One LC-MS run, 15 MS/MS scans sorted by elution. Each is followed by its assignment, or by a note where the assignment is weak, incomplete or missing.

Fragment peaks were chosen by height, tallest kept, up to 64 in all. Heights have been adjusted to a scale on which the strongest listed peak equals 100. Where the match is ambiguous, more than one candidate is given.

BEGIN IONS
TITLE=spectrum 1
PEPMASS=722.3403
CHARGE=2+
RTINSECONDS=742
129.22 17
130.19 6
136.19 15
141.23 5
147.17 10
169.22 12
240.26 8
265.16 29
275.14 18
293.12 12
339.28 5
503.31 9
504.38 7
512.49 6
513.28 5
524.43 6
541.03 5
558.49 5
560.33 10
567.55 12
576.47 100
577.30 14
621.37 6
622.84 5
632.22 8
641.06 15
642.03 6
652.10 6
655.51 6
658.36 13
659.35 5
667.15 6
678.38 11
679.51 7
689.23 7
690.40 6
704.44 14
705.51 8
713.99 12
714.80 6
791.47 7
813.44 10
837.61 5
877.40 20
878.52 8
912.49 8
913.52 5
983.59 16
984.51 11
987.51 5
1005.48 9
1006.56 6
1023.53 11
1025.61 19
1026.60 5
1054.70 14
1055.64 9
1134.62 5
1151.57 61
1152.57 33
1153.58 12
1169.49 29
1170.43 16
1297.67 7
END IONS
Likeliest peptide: YEPAAVSEQGDKK with a sodium ion in place of a proton (+21.982 Da) (unlocalised) (highly likely)
Fragment assignments:
  576.47 y11++
  1151.57 y11
  1152.57 y11 isotope
  265.16 a2
  1169.49 b11
  275.14 y2 or b2-H2O
  983.59 y9
  1170.43 b11 isotope
  641.06 y12++
  1054.70 y10 or b10
  293.12 b2
  984.51 y9 isotope
  813.44 y7
  147.17 y1
  912.49 y8
  1297.67 b12
  1134.62 y11-NH3
  913.52 y8 isotope

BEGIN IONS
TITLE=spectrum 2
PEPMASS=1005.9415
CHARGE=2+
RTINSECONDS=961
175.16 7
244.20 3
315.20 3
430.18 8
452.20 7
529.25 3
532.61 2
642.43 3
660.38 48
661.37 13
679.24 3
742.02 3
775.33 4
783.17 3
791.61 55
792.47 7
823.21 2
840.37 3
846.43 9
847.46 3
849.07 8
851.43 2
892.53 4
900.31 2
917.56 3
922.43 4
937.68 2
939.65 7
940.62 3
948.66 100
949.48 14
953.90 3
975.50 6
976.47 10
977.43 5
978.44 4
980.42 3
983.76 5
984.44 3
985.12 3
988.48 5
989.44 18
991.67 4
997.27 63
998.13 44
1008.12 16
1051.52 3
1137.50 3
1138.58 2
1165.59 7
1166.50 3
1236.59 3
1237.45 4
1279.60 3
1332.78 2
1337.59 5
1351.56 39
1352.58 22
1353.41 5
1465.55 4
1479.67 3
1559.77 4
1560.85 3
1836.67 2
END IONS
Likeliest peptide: no peptide assigned

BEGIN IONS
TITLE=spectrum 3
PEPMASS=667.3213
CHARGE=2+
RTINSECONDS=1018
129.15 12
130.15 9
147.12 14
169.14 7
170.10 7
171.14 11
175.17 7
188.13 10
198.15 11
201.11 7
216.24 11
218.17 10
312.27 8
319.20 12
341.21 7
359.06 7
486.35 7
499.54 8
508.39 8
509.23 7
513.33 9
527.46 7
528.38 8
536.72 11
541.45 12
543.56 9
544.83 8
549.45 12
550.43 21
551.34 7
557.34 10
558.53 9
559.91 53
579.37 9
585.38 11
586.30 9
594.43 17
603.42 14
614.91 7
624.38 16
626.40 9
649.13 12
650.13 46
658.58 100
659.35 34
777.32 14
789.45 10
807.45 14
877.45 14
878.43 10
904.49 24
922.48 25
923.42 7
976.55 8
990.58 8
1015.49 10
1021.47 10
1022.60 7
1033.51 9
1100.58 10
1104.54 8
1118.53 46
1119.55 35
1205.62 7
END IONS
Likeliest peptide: QSPVDIDTHTAK, carrying a sodium ion in place of a proton (+21.982 Da) at an undetermined site (highly likely)
Fragment assignments:
  658.58 prec-H2O++
  559.91 y10++
  1118.53 y10
  1119.55 y10 isotope
  922.48 y8
  594.43 b11++ or y11-H2O++
  147.12 y1
  603.42 y11++
  777.32 b7
  807.45 y7
  319.20 y3
  129.15 y1-H2O
  198.15 b2-H2O
  216.24 b2
  1100.58 y10-H2O
  557.34 y5
  188.13 a2
  1015.49 b9
  218.17 y2
  1021.47 y9
  508.39 b9++
  923.42 y8 isotope
  201.11 y2-NH3
  1205.62 y11
  1022.60 y9 isotope

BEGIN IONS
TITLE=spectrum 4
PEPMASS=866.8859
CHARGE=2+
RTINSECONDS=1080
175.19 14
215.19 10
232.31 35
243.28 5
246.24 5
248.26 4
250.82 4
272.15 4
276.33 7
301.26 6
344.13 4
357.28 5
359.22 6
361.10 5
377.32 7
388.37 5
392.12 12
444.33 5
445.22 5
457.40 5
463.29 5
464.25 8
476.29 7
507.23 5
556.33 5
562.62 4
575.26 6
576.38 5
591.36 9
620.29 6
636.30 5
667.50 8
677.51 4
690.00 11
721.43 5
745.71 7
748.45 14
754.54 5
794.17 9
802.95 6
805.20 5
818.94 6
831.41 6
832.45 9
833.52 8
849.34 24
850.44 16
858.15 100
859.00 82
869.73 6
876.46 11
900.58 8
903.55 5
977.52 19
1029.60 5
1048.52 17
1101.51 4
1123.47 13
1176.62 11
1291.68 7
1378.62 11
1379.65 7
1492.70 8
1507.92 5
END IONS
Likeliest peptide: QPEPSAPTEGEEASGPK with a sodium ion in place of a proton (+21.982 Da) (unlocalised) (highly likely)
Fragment assignments:
  858.15 prec-H2O++
  977.52 b10-NH3
  1123.47 y11 or b11
  690.00 y14++
  1378.62 y14
  1176.62 y12-H2O
  1379.65 y14 isotope
  802.95 y16++
  301.26 y3
  463.29 y9++
  388.37 y4
  721.43 y7-H2O
  754.54 y15++

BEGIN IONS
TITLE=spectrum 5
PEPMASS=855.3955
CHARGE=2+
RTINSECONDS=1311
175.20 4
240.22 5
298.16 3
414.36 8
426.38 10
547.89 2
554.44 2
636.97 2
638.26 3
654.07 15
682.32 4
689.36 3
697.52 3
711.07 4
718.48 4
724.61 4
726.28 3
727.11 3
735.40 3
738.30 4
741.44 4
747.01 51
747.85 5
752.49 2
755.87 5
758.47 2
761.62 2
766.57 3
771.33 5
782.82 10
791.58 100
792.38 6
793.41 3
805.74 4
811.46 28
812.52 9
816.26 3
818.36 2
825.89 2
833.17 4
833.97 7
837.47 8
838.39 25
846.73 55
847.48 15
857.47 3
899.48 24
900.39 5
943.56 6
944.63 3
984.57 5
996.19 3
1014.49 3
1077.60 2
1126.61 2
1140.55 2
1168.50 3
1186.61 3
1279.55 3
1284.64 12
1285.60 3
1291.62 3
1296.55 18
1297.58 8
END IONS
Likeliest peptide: GTVRPANDFNPDADAK with a sodium ion in place of a proton (+21.982 Da); the site is not settled (highly likely)
Fragment assignments:
  846.73 prec-H2O++
  747.01 b14++
  811.46 b8
  899.48 y8
  1296.55 y12
  1284.64 b12
  782.82 b15++
  426.38 y4
  812.52 b8 isotope
  414.36 b4
  1297.58 y12 isotope
  240.22 b3-H2O
  900.39 y8 isotope
  1285.60 b12 isotope
  638.26 y6
  735.40 y7-NH3
  1279.55 y12-NH3
  1014.49 y9
  554.44 a6
  752.49 y7

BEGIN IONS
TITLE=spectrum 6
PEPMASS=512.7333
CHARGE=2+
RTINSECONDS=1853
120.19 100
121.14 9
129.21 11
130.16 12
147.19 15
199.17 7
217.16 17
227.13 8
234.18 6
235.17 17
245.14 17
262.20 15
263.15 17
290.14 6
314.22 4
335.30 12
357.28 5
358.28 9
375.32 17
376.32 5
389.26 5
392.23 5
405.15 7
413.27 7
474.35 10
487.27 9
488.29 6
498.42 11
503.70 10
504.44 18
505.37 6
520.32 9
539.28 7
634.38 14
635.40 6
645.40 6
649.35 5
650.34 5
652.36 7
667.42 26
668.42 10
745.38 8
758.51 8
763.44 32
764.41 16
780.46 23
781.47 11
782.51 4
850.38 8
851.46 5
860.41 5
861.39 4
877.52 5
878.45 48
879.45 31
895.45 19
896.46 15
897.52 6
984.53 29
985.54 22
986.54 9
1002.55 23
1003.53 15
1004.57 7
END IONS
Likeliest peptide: EN[Deamidated]IYENNK (more likely than not); ENIYENN[Deamidated]K (less likely)
Fragment assignments for the leading candidate:
  878.45 b7
  763.44 y6-NH3
  879.45 b7 isotope
  667.42 y5
  780.46 y6
  895.45 y7
  217.16 a2
  245.14 b2
  375.32 y3
  764.41 b6
  147.19 y1
  130.16 y1-NH3
  129.21 y1-H2O
  781.47 y6 isotope
  668.42 y5 isotope
  503.70 prec-H2O++
  358.28 b3
  487.27 y4-NH3
  227.13 b2-H2O
  860.41 b7-H2O
  357.28 y3-H2O
  649.35 y5-H2O
  877.52 y7-H2O
  376.32 y3 isotope

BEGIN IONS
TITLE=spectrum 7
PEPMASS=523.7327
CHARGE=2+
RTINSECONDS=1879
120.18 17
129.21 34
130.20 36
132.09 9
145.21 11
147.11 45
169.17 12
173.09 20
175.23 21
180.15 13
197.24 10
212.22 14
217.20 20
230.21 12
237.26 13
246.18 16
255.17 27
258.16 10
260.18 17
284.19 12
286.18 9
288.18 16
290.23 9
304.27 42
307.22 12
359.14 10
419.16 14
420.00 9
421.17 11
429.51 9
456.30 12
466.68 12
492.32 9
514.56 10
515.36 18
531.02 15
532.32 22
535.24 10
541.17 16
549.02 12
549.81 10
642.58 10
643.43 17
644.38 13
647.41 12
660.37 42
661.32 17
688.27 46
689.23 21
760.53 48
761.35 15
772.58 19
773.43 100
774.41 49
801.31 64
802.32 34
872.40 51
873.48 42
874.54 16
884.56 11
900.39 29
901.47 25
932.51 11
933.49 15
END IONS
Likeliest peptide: NC[Carbamidomethyl]DEFLVK with a sodium ion in place of a proton (+21.982 Da) (unlocalised) (highly likely)
Fragment assignments:
  801.31 b6
  688.27 b5
  147.11 y1
  129.21 y1-H2O
  802.32 b6 isotope
  900.39 b7
  689.23 b5 isotope
  120.18 imm(F)
  541.17 b4
  246.18 y2
  932.51 y7
  258.16 b2-NH3

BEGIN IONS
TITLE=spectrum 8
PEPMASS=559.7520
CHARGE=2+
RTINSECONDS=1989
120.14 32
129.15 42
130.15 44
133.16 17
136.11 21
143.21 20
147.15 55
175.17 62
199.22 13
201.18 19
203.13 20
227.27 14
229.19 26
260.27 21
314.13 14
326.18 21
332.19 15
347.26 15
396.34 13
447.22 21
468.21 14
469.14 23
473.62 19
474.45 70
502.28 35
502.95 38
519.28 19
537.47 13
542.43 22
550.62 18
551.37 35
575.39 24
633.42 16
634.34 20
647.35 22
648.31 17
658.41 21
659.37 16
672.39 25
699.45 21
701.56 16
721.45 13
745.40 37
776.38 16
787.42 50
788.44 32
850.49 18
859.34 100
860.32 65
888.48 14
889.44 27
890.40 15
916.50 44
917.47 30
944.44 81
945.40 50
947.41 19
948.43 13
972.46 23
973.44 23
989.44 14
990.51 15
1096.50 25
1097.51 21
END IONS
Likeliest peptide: DSEDIYNLK and a sodium ion in place of a proton (+21.982 Da), position not fixed by the fragments (highly likely)
Fragment assignments:
  859.34 b7
  860.32 b7 isotope
  175.17 a2
  147.15 y1
  787.42 y6
  130.15 y1-NH3
  916.50 y7
  129.15 y1-H2O
  745.40 b6
  502.28 y8++
  788.44 y6 isotope
  917.47 y7 isotope
  972.46 b8
  469.14 b4
  136.11 imm(Y)
  260.27 y2
  203.13 b2
  633.42 y5-NH3
  332.19 b3
  314.13 b3-H2O
  537.47 y4

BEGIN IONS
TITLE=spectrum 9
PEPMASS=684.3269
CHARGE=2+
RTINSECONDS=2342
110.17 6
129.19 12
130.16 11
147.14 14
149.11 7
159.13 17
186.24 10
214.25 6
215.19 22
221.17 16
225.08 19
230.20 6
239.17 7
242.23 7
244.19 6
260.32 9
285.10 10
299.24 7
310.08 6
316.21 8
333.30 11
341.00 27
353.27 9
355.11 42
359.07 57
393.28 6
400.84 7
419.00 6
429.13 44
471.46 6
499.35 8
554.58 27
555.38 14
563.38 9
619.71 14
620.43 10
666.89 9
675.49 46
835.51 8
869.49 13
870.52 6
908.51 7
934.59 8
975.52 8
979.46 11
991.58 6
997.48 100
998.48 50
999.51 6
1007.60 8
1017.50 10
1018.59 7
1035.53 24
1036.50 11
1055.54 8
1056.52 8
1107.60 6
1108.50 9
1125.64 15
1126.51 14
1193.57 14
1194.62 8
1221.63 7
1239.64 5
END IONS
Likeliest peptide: ELQPSEEVTWK with a sodium ion in place of a proton (+21.982 Da) (unlocalised) (highly likely)
Fragment assignments:
  997.48 y8
  998.48 y8 isotope
  675.49 prec-H2O++
  1035.53 b9
  215.19 a2
  225.08 b2-H2O
  159.13 imm(W)
  1125.64 y9
  147.14 y1
  1193.57 a10
  555.38 b5
  129.19 y1-H2O
  979.46 y8-H2O
  333.30 y2
  1036.50 b9 isotope
  1017.50 b9-H2O
  563.38 y9++
  353.27 b3-H2O
  1108.50 y9-NH3
  835.51 b7
  316.21 y2-NH3
  499.35 y8++
  934.59 b8
  1107.60 y9-H2O

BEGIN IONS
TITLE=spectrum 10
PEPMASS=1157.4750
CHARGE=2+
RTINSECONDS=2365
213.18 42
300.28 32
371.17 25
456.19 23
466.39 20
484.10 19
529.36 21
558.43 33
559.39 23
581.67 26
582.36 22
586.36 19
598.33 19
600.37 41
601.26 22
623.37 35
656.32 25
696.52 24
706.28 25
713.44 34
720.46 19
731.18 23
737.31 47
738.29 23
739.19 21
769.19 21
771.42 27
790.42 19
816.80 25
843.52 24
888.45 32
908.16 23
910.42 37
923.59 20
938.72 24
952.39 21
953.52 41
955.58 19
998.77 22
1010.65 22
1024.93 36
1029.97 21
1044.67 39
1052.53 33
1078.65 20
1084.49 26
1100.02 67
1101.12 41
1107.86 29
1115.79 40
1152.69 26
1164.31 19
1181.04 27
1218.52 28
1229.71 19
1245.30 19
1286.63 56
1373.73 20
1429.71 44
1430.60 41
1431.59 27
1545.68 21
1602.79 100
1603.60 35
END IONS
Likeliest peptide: NDPDSALGNGSGEFSQN[Deamidated]SMEEK (about even); NDPDSALGNGSGEFSQ[Deamidated]NSMEEK (about even)
Fragment assignments for the leading candidate:
  1286.63 y11
  213.18 b2-NH3
  953.52 y8
  600.37 b6
  623.37 y5
  713.44 b7
  696.52 b7-NH3
  582.36 b6-H2O
  529.36 b5
  923.59 b10-H2O
  1373.73 y12
  720.46 y6-H2O
  1229.71 y10

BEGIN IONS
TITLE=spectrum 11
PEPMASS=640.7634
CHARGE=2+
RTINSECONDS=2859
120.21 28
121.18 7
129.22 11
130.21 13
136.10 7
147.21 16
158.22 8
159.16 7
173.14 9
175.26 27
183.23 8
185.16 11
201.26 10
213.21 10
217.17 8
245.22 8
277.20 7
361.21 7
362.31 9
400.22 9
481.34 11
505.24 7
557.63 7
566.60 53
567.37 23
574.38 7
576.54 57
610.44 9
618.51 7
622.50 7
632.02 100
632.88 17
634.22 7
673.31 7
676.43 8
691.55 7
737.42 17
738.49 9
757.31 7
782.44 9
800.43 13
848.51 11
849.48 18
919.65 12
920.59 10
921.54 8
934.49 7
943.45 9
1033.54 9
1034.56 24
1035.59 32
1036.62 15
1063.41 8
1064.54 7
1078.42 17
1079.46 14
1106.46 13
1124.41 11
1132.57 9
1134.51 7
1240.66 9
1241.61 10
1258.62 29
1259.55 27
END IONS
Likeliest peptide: EAEEEFWYR and a sodium ion in place of a proton (+21.982 Da), position not fixed by the fragments (highly likely)
Fragment assignments:
  632.02 prec-H2O++
  576.54 y8++
  120.21 imm(F)
  175.26 y1
  1106.46 b8
  800.43 y5
  481.34 b4
  201.26 b2
  610.44 b5
  173.14 a2
  782.44 y5-H2O
  943.45 b7
  158.22 y1-NH3
  183.23 b2-H2O
  1063.41 y7-NH3
  136.10 imm(Y)
  757.31 b6
  1134.51 y8-NH3

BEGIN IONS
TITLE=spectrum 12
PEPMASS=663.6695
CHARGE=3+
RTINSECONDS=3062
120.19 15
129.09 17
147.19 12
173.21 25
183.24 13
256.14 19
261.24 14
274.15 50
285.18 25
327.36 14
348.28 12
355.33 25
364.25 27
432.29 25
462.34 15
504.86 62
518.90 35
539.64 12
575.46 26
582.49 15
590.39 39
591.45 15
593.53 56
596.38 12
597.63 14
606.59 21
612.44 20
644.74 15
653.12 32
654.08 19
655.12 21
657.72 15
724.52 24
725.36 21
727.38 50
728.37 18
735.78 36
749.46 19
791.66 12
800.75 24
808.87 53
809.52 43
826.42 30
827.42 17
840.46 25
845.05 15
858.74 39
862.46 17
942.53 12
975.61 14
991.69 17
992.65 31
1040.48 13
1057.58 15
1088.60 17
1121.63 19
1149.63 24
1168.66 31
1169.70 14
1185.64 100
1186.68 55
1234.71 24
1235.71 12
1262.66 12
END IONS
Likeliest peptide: no peptide assigned

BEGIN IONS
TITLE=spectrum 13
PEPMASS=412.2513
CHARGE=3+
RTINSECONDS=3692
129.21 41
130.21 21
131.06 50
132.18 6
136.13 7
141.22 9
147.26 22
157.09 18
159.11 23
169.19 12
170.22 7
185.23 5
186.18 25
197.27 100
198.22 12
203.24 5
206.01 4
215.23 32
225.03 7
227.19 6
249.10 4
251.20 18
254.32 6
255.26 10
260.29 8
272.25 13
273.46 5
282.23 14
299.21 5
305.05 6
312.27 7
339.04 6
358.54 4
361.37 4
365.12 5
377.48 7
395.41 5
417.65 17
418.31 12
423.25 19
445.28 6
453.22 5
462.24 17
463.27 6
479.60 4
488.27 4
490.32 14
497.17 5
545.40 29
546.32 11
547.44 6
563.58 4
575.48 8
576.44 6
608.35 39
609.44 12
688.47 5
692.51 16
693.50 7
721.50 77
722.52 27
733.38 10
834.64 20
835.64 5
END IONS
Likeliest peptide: EISAILK[Carbamidomethyl]YLK (highly likely)
Fragment assignments:
  721.50 y5
  131.06 y2++
  129.21 y1-H2O
  608.35 y4
  215.23 a2
  722.52 y5 isotope
  147.26 y1
  834.64 y6
  423.25 y3
  417.65 y6++
  609.44 y4 isotope
  260.29 y2
  312.27 b3-H2O
  136.13 imm(Y)
  835.64 y6 isotope
  361.37 y5++

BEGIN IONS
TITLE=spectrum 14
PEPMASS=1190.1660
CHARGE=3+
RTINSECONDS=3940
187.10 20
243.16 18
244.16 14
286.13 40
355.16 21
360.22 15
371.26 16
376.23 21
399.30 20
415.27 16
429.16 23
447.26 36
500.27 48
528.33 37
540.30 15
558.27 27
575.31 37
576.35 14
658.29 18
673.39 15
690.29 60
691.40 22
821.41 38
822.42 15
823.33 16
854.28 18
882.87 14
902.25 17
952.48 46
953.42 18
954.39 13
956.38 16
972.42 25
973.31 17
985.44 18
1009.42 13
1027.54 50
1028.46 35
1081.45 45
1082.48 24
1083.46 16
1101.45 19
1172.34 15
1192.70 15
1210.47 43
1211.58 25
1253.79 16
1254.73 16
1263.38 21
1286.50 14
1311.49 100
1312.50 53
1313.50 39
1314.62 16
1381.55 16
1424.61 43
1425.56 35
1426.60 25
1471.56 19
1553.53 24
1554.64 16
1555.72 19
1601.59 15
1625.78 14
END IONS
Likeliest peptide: EGVIEPDTDAPQEM[Oxidation]GDENAEITEEMMDQANDK at M+1 (highly likely)
Fragment assignments:
  1311.49 y11
  690.29 y6
  1312.50 y11 isotope
  1027.54 b10
  500.27 a5
  952.48 y8
  1081.45 y9
  1210.47 y10
  1424.61 y12
  286.13 b3
  821.41 y7
  528.33 b5
  575.31 y5
  447.26 y4
  1028.46 b10 isotope
  1425.56 y12 isotope
  558.27 y5-NH3
  1211.58 y10 isotope
  972.42 b18++
  1082.48 y9 isotope
  1553.53 y13
  429.16 y4-H2O
  691.40 y6 isotope
  376.23 y3
  187.10 b2
  399.30 b4
  953.42 y8 isotope
  956.38 b9
  1381.55 b13
  1554.64 y13 isotope
  371.26 a4
  823.33 b8-H2O
  822.42 y7 isotope
  673.39 y6-NH3
  576.35 y5 isotope
  1009.42 b10-H2O

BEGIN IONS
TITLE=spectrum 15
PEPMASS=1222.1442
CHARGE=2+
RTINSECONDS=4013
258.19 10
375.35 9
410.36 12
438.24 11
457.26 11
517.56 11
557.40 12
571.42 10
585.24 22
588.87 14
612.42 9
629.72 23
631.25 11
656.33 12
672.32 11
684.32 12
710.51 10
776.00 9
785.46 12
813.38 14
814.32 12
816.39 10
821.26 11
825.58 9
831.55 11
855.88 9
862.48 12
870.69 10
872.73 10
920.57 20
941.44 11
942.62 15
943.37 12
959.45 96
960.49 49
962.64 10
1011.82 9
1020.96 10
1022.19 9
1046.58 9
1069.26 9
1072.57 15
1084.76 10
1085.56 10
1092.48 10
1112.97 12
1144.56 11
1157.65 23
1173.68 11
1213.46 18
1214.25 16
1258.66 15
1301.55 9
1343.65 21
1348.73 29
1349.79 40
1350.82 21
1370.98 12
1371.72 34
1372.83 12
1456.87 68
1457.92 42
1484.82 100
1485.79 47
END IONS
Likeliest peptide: NASMFVNRPALGILPPENFVEK (highly likely)
Fragment assignments:
  1484.82 b14
  959.45 y8
  960.49 y8 isotope
  1485.79 b14 isotope
  1371.72 b13
  920.57 b8
  1258.66 b12
  1072.57 y9
  1372.83 b13 isotope
  862.48 y7
  941.44 y8-H2O
  258.19 y2-H2O
  1084.76 b20++
  375.35 y3

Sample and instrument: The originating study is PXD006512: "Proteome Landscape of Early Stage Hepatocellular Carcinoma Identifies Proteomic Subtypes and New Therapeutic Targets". The sample is from Homo sapiens. The peptides come from proteins digested with trypsin. Precursors were fragmented using HCD; instrument: Orbitrap Fusion. MS2 resolution: low (0.5 m/z tolerance).